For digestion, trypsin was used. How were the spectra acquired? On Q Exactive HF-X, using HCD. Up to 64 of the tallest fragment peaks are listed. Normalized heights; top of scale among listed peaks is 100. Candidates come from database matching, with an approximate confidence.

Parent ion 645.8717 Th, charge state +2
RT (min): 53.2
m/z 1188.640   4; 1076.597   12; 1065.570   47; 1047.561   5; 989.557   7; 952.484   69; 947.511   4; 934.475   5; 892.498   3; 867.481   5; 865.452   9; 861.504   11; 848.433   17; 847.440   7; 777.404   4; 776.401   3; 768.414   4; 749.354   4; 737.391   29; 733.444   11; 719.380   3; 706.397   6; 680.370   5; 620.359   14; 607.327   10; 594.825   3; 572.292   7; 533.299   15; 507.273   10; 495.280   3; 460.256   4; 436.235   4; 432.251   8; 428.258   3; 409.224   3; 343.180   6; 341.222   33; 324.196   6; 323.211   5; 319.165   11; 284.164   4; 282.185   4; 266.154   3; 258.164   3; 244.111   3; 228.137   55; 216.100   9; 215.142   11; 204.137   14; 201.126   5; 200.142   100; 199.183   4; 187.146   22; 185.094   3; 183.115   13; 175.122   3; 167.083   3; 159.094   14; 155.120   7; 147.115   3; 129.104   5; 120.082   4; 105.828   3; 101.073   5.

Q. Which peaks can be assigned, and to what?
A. {"175.122": "y1", "436.235": "y3", "507.273": "y4", "620.359": "y5", "733.444": "y6", "861.504": "y7", "989.557": "y8", "1076.597": "y9", "215.142": "b2", "284.164": "b3-H2O", "187.146": "a2", "101.073": "immonium Q", "120.082": "immonium F"}

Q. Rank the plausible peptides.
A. TLSQQIIANFR [99%]